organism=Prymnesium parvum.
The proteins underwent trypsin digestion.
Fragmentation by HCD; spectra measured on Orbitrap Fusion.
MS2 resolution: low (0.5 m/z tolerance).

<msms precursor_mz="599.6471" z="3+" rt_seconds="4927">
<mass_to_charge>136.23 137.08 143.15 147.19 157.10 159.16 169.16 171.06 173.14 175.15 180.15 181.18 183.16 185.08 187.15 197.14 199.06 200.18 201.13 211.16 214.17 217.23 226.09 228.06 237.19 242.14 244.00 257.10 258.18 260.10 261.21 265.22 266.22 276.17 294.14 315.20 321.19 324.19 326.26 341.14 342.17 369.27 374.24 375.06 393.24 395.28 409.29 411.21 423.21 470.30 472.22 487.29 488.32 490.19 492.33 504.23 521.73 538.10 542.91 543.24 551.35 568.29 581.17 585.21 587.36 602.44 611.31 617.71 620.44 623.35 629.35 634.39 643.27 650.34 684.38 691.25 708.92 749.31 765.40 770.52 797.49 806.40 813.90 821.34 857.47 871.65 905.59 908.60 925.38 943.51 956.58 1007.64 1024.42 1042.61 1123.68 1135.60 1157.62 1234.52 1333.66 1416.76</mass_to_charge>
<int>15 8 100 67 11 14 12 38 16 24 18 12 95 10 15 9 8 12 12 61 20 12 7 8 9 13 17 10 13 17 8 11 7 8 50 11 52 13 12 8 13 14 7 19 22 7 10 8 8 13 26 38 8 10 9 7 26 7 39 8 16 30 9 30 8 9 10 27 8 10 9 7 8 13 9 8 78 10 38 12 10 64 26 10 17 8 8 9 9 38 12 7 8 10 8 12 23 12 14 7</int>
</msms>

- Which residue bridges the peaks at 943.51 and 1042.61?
  Difference 99.10, in line with valine (V) (residue mass 99.07).

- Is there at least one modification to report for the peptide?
  None.

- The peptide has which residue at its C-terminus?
  K = lysine.

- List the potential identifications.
  AVPLMQDVHGEQVVFK 0.99

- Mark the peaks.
  147.19: y1, 294.14: y2, 393.24: y3, 197.14: y3^2, 492.33: y4, 620.44: y5, 749.31: y6, 806.40: y7, 943.51: y8, 472.22: y8^2, 1042.61: y9, 521.73: y9^2, 1157.62: y10, 643.27: y11^2, 1416.76: y12, 708.92: y12^2, 765.40: y13^2, 813.90: y14^2, 542.91: y14^3, 171.06: b2, 276.17: y2-18, 634.39: y11-18^2, 623.35: b6-17, 487.29: b9-18^2, 143.15: a2